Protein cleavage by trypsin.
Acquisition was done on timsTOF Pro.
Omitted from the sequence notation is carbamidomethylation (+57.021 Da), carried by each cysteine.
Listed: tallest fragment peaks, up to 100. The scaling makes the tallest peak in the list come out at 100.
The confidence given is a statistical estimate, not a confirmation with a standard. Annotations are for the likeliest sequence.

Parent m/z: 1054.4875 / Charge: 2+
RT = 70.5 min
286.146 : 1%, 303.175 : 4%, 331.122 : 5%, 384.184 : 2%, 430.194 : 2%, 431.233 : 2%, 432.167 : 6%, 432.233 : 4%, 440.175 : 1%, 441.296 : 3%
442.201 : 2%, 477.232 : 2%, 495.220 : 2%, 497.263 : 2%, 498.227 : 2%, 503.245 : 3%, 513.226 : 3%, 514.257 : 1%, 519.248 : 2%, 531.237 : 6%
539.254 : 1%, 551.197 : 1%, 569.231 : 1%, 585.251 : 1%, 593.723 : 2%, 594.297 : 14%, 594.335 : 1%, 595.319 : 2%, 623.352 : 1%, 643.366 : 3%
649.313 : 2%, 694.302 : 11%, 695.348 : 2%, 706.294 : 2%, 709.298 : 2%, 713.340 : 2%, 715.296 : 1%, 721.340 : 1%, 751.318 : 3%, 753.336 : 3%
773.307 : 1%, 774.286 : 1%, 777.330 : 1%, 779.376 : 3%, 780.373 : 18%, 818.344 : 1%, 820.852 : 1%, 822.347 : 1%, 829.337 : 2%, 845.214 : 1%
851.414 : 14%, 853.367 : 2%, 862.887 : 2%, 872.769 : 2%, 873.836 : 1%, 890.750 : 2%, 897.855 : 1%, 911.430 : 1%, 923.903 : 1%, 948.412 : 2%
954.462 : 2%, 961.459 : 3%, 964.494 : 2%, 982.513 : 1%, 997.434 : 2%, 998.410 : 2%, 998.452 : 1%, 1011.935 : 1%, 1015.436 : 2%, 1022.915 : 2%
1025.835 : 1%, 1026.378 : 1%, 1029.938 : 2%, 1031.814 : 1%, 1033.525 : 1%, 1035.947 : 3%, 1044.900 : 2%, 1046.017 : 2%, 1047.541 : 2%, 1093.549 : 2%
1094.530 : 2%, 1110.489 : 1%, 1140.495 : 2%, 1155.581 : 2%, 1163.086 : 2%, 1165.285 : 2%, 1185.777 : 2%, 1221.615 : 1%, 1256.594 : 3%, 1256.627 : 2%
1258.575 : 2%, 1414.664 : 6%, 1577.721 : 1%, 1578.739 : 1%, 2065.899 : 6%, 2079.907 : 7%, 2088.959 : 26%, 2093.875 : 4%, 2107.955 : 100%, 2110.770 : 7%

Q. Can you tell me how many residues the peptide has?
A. It contains 17 residues.

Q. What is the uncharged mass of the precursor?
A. Take the m/z, subtract 1.00728, multiply what remains by 2, and you get 2106.960 Da.

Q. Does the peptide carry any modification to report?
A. No, nothing to report.

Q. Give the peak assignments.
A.
  303.175 y2 +QR
  431.233 y3 +Q
  594.297 y4 +Y
  780.373 y5 +W
  851.414 y6 +A
  964.494 y7 +L
  1093.549 y8 +E
  1256.594 y9 +Y
  1414.664 y11 +GT
  1577.721 y12 +Y
  432.167 b4
  531.237 b5 +V
  694.302 b6 +Y
  751.318 b7 +G
  1015.436 b9 +TY
  286.146 y2-NH3
  513.226 b5-H2O
  997.434 b9-H2O
  998.410 b9-NH3
  503.245 a5
  2107.955 parent
  331.122 int. SQD
  430.194 int. SQDV
  477.232 int. YELA

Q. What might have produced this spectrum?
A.
- TSQDVYGTYELAWYQQR | 0.99

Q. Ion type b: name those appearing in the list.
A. b4, b5, b6, b7 and b9.

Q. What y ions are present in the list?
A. y2, y3, y4, y5, y6, y7, y8, y9, y11 and y12.

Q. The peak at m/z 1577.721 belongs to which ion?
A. At m/z 1577.721 the ion is y12, which denotes the last 12 residues (YGTYELAWYQQR), charge 1+.